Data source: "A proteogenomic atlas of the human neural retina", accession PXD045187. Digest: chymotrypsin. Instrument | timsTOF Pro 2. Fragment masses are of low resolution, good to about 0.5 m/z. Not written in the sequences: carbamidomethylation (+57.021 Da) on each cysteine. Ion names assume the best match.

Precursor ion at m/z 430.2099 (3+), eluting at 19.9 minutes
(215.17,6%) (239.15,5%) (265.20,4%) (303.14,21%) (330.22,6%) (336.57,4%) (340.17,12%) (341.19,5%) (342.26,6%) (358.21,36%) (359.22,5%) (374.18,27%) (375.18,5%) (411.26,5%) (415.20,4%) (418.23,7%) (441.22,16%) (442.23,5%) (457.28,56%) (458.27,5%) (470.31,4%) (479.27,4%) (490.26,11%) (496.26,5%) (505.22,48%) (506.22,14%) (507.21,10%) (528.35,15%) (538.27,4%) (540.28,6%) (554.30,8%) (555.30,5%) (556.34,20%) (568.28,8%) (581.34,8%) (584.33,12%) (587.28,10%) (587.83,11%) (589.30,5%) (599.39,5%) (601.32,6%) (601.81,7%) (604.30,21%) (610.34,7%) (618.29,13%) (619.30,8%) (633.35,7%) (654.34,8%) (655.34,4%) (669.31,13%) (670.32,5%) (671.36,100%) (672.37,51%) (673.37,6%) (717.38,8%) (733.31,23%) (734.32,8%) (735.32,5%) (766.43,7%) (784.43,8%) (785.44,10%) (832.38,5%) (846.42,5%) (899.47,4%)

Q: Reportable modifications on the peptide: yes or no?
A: Yes, the following: oxidation on M11.

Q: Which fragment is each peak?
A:
303.14,y2+
374.18,y3+
505.22,y4+
618.29,y5+
733.31,y6+
832.38,y7+
358.21,b3+
457.28,b4+
556.34,b5+
671.36,b6+
784.43,b7+
340.17,b3-H2O+
766.43,b7-H2O+
330.22,a3+
359.22,b3+ 13C
375.18,y3+ 13C
506.22,y4+ 13C
672.37,b6+ 13C
734.32,y6+ 13C

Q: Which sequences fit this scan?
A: SNRVVDLMAHM[+15.9949] [0.90] or SNRVVDLM[+15.9949]AHM [0.05]
The peaks do not settle the modification site.